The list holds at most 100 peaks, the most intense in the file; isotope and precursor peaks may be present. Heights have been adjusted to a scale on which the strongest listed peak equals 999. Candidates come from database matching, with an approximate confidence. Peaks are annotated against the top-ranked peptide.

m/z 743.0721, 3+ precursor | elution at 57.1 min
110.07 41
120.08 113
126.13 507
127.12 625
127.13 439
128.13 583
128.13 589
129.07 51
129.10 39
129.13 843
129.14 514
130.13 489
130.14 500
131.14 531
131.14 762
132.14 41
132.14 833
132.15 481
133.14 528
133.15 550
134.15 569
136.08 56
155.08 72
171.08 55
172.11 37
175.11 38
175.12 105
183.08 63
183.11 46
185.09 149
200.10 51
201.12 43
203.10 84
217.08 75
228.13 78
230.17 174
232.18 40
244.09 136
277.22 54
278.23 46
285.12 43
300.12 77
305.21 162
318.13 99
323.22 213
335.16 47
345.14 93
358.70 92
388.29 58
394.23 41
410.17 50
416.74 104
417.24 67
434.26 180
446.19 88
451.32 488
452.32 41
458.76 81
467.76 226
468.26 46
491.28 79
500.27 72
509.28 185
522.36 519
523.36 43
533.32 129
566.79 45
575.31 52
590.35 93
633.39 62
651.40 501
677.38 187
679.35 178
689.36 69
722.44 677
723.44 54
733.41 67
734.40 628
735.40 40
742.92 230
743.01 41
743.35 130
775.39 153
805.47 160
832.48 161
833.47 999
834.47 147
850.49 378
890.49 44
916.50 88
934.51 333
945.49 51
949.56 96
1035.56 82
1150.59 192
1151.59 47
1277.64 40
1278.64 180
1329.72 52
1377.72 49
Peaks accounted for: 451.32 is y1 +K[+304.2071], 522.36 is y2 +A, 651.40 is y3 +E, 722.44 is y4 +A, 850.49 is y5 +Q, 949.56 is y6 +V, 434.26 is b1 +[+304.2071]-Q[+0.9840], 533.32 is b2 +V, 590.35 is b3 +G, 677.38 is b4 +S, 734.40 is b5 +G, 833.47 is b6 +V, 934.51 is b7 +T, 1035.56 is b8 +T, 1150.59 is b9 +D, 1278.64 is b10 +Q, 1377.72 is b11 +V, 633.39 is y3-18, 832.48 is y5-18, 416.74 is y5-18^2+, 417.24 is y5-17^2+, 689.36 is y10-17^2+, 916.50 is b7-18, 805.47 is a6, 172.11 is internal QA-28, 175.11 is internal TT-28, 183.11 is internal VT-18, 185.09 is internal TT-18, 200.10 is internal QA, 201.12 is internal VT, 203.10 is internal TT, 217.08 is internal TD, 228.13 is internal QV, 244.09 is internal DQ, 300.12 is internal TTD-18, 318.13 is internal TTD, 345.14 is internal TDQ, 446.19 is internal TTDQ, 305.21 is tag ion, 126.13 is reporter ion, 127.12 is reporter ion, 127.13 is reporter ion, 128.13 is reporter ion, 128.13 is reporter ion, 129.13 is reporter ion, 129.14 is reporter ion, 130.13 is reporter ion, 130.14 is reporter ion, 131.14 is reporter ion, 131.14 is reporter ion, 132.14 is reporter ion, 132.14 is reporter ion, 132.15 is reporter ion, 133.14 is reporter ion, 133.15 is reporter ion, 134.15 is reporter ion, 452.32 is y1 13C, 523.36 is y2 13C, 723.44 is y4 13C, 735.40 is b5 13C, 834.47 is b6 13C, 1151.59 is b9 13C
Match: [+304.2071]-Q[+0.9840]VGSGVTTDQVQAEAK[+304.2071] 99%
Calculated monoisotopic mass: 2226.1989 Da
Error: -2.0 ppm
Backbone bonds with an ion: 15 of 15
Neutral mass: 2226.194 Da
Stretches of unproven order: none

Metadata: This one is from Homo sapiens. Digestion protease: trypsin. Instrument and fragmentation method: Orbitrap Exploris 480, HCD.